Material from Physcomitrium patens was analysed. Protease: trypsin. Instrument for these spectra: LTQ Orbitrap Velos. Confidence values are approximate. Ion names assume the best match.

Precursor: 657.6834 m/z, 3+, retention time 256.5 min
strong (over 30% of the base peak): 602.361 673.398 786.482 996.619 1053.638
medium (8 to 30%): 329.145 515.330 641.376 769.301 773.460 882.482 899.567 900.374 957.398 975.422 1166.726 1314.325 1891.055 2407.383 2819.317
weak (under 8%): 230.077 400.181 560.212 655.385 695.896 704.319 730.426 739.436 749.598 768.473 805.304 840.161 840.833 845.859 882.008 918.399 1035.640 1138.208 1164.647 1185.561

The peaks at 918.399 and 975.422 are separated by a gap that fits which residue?
Observed difference: 57.023. Matching residue: glycine (G). Residue mass: 57.021.

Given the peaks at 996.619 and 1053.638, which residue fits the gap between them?
Gap of 57.019 observed, consistent with residue mass 57.021 for glycine (G).

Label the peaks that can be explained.
ion	m/z
y5	515.330
y6	602.361
y7	673.398
y8	786.482
y9	899.567
y10	996.619
y11	1053.638
y12	1166.726
b2	230.077
b3	329.145
b4	400.181
b5	560.212
b9	918.399
b10	975.422
b12	1185.561
y7-18	655.385
y8-18	768.473

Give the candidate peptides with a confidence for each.
NDVAC(cam)GSTIGPILASGIGIR (confidence 99%)

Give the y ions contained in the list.
y5, y6, y7, y8, y9, y10, y11 and y12.

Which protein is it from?
Aspartyl aminopeptidase (LOC112286821, A0A2K1K2L2), residues 408 to 427.

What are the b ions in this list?
b2, b3, b4, b5, b9, b10 and b12.

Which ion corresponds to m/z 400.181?
The peak at m/z 400.181 is the ion b4, which here means the first 4 residues (NDVA), charge 1+.